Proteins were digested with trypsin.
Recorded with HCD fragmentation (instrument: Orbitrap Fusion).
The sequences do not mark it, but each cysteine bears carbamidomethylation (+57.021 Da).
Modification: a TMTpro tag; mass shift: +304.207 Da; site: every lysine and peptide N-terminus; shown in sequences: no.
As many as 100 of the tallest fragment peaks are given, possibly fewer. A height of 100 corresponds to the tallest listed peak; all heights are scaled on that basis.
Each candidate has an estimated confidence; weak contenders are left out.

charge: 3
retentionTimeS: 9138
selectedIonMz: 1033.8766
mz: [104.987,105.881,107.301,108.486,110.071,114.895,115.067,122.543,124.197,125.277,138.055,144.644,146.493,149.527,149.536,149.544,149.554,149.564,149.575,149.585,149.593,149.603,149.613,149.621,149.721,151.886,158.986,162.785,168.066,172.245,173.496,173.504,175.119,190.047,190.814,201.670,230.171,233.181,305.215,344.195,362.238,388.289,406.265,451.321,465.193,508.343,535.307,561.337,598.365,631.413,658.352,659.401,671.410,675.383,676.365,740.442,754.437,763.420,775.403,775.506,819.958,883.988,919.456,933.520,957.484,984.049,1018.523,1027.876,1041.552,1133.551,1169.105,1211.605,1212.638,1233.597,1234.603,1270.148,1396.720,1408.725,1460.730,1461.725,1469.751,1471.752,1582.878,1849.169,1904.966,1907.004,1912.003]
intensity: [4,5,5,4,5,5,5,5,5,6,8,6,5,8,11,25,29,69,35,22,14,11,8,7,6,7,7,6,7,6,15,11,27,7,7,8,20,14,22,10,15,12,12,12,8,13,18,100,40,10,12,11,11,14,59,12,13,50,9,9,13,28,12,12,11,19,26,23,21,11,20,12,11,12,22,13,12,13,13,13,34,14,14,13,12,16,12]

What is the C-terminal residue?
R, that is, arginine.

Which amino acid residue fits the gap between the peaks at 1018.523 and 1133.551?
The residue mass of aspartate (D) is 115.027, which matches the gap of 115.028.

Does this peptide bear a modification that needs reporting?
Yes; deamidation on N17.

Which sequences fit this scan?
TEIDKPSQMQVTDVQDN[+0.9840]SISVR
ID confidence: 95%
Lower-ranked matches: none close

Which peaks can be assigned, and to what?
175.119 y1 | 305.215 intact tag | 344.195 y3-NH3 | 406.265 b1 | 535.307 b2 | 561.337 y5 | 598.365 b5^2 | 658.352 y6-H2O | 676.365 y6 | 754.437 b8^2 | 763.420 b4 | 819.958 b9^2 | 883.988 b10^2 | 919.456 y8 | 933.520 b11^2 | 984.049 b12^2 | 1018.523 y9 | 1027.876 precursor-H2O^3 | 1041.552 b13^2 | 1133.551 y10 | 1169.105 y18^2 | 1212.638 b16^2 | 1234.603 y11 | 1270.148 b17^2 | 1461.725 y13

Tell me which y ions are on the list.
y1, y5, y6, y8, y9, y10, y11, y13 and y18.

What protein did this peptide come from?
Fibronectin (Fn1, P11276), residues 1630 to 1651.

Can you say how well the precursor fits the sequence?
The m/z calculates to 1033.8756, so the error is +0.9 ppm.

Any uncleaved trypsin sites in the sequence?
No, none.